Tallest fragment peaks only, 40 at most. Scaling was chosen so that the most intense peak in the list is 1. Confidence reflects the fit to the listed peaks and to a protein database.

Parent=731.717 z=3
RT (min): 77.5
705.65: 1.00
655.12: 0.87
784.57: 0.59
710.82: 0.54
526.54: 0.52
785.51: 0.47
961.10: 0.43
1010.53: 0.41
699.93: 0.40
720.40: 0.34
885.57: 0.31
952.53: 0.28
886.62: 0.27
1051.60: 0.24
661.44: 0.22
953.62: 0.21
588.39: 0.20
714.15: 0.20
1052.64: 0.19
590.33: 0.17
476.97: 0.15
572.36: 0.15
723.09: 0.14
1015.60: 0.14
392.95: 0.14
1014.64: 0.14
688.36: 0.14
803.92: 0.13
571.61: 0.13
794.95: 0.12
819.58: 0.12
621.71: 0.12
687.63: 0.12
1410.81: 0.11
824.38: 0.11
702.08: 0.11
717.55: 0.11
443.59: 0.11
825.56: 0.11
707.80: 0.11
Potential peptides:
1. [TMT6plex]-DGTSAYQVQETPVSQVVR, 99%
Mods: a TMT 6/10/11-plex tag on the N-terminus | Elemental formula: C91[13C]4H154N25[15N]O33 | Calculated monoisotopic mass: 2192.1276 Da | Explained intensity: 54% | Backbone bonds with an ion: 9 of 17 | Taxon: Homo sapiens | Order taken from the database: D1-S4, P12-V13, S14-R18
Peak annotations:
705.65 → b11++
655.12 → b10++
784.57 → y7
526.54 → b8++
885.57 → y8
952.53 → b7
1051.60 → b8
661.44 → b5
953.62 → b7 M+1
588.39 → y5
1052.64 → b8 M+1
590.33 → b4
476.97 → b7++
392.95 → y7++
1014.64 → y9
621.71 → y11++
824.38 → b6
443.59 → y8++

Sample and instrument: Material from Homo sapiens was analysed. Sample details: run type: fraction series; strain: Jurkat; material: cells; health: T-cell acute lymphoblastic leukemia cell line; time: 4 hours; tmt channels: vehicle (DMSO) x3, ALV1 1 µM, ALV2 1 µM; fraction: 17. Digestion: trypsin. The fragmentation method was CID, and the measurements were made on Orbitrap Fusion Lumos. Fragments were measured at unit resolution, so match them within 0.5 m/z.